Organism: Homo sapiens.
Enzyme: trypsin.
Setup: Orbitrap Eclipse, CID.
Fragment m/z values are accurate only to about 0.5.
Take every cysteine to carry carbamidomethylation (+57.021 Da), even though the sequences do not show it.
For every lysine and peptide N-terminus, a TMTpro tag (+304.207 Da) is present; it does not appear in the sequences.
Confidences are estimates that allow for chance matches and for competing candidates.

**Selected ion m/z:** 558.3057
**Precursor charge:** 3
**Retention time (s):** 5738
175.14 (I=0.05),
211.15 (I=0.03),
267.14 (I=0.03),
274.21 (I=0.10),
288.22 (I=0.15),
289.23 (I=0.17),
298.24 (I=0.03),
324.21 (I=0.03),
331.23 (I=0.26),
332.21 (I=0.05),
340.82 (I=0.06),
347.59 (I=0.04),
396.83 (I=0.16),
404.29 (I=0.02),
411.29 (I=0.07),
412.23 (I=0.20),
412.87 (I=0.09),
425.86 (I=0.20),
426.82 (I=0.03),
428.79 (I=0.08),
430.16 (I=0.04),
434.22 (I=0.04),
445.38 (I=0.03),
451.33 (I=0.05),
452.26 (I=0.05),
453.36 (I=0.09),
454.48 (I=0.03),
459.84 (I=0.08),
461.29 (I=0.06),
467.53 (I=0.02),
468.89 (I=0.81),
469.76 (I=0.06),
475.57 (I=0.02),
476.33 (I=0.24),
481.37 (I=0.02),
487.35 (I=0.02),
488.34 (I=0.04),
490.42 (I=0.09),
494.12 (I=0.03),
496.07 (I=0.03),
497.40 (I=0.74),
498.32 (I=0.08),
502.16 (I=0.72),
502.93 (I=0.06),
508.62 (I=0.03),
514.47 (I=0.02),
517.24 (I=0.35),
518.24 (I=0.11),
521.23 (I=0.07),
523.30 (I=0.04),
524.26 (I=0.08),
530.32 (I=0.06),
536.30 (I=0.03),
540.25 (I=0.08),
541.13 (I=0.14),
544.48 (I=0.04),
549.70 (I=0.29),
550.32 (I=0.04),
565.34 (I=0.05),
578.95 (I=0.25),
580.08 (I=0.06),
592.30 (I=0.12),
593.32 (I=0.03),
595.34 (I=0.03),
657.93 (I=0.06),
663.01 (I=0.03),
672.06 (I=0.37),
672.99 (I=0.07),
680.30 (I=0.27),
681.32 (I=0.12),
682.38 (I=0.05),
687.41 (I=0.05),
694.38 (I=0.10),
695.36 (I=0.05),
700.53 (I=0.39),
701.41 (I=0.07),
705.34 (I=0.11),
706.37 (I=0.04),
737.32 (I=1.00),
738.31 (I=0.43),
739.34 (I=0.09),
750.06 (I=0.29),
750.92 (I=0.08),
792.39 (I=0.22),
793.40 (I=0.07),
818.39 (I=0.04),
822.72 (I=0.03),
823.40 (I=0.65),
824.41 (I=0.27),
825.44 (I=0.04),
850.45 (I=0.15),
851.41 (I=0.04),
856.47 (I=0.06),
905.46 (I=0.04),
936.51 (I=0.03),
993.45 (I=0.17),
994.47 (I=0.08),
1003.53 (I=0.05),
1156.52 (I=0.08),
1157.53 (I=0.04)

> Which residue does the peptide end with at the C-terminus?
Arginine, written R.

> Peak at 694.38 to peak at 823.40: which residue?
With a residue mass of 129.04, glutamate (E) matches the gap of 129.02.

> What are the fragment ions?
m/z 175.14: y1 +R
m/z 274.21: y2 +V
m/z 331.23: y3 +G
m/z 517.24: y4 +W
m/z 680.30: y5 +Y
m/z 340.82: y5²⁺
m/z 737.32: y6 +G
m/z 850.45: y7 +L
m/z 425.86: y7²⁺
m/z 490.42: y8²⁺ +E
m/z 565.34: b2 +FL
m/z 694.38: b3 +E
m/z 823.40: b4 +E
m/z 412.23: b4²⁺
m/z 936.51: b5 +L
m/z 468.89: b5²⁺
m/z 993.45: b6 +G
m/z 497.40: b6²⁺
m/z 1156.52: b7 +Y
m/z 578.95: b7²⁺
m/z 672.06: b8²⁺ +W
m/z 700.53: b9²⁺ +G
m/z 750.06: b10²⁺ +V
m/z 459.84: b5-H2O²⁺
m/z 518.24: y4 iso1
m/z 681.32: y5 iso1
m/z 695.36: b3 iso1
m/z 738.31: y6 iso1
m/z 824.41: b4 iso1
m/z 851.41: y7 iso1
m/z 994.47: b6 iso1
m/z 1157.53: b7 iso1

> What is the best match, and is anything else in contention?
#1 FLEELGYWGVR | 0.99

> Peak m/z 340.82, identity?
The peak at m/z 340.82 is the ion y5²⁺, which here means the last 5 residues (YWGVR), charge 2+.

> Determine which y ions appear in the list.
y1, y2, y3, y4, y5, y6, y7 and y8.

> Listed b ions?
b2, b3, b4, b5, b6, b7, b8, b9 and b10.